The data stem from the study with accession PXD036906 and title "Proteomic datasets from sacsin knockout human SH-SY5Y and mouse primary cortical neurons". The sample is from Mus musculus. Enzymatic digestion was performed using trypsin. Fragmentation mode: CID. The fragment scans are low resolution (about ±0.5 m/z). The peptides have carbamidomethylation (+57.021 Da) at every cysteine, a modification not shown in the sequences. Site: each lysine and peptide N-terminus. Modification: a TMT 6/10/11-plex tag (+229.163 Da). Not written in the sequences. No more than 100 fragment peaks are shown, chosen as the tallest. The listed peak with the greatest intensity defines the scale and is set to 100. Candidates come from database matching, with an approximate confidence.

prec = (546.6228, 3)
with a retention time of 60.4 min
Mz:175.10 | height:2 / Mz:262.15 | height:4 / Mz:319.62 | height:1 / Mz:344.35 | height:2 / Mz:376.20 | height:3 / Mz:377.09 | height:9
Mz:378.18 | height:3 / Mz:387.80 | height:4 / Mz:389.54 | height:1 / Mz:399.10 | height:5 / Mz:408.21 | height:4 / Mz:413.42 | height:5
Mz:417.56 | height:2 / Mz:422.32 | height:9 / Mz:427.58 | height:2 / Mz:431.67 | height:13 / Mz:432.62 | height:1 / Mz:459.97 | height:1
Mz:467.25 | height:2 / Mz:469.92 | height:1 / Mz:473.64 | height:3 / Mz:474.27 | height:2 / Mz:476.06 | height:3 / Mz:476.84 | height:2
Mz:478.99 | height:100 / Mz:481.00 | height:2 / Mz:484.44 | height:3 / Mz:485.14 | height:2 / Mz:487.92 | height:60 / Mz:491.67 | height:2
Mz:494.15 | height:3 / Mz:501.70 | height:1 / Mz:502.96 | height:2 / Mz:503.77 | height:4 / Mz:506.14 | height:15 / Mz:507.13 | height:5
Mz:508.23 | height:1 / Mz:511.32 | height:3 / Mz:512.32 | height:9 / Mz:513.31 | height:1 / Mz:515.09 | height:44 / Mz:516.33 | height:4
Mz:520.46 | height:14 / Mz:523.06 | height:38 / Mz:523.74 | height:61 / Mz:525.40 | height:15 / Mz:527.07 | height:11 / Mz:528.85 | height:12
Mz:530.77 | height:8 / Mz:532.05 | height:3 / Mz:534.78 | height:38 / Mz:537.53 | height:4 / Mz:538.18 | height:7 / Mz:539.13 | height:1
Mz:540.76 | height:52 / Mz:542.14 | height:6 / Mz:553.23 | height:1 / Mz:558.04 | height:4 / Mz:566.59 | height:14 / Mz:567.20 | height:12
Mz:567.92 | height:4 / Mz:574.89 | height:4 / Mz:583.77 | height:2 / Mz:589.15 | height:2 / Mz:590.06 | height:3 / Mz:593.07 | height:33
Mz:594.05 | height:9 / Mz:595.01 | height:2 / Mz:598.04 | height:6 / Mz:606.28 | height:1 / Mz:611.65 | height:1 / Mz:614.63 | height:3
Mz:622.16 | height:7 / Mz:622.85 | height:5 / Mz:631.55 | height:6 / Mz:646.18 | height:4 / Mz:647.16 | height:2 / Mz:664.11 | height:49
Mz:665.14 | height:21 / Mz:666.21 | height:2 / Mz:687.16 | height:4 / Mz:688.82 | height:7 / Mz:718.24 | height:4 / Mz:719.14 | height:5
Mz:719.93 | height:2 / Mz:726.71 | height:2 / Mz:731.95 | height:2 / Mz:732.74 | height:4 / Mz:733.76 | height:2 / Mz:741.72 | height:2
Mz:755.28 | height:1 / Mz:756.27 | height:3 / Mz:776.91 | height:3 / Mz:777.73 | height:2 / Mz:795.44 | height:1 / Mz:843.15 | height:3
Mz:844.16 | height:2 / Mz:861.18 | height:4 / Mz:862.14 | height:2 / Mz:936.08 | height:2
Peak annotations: 175.10 y1+ +R; 262.15 y2+ +S; 377.09 y3+ +D; 506.14 y4+ +E; 593.07 y5+ +S; 664.11 y6+ +A; 525.40 y10++; 431.67 b7++; 487.92 b8++ +I; 523.74 b9++ +A; 566.59 b10++ +S; 422.32 b7-H2O++; 478.99 b8-H2O++; 540.76 precursor-H2O+++; 378.18 y3+ 13C; 507.13 y4+ 13C; 594.05 y5+ 13C; 665.14 y6+ 13C
Call: VTTGVSSIASEDSR - 99%
Modified residues: only the fixed ones; Chemical formula: C64[13C]4H117N18[15N]O27; Calculated mass: 1636.8471 Da; Precursor mass error: -0.3 ppm; Bonds covered: 8 of 13; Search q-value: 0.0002; Organism: Mus musculus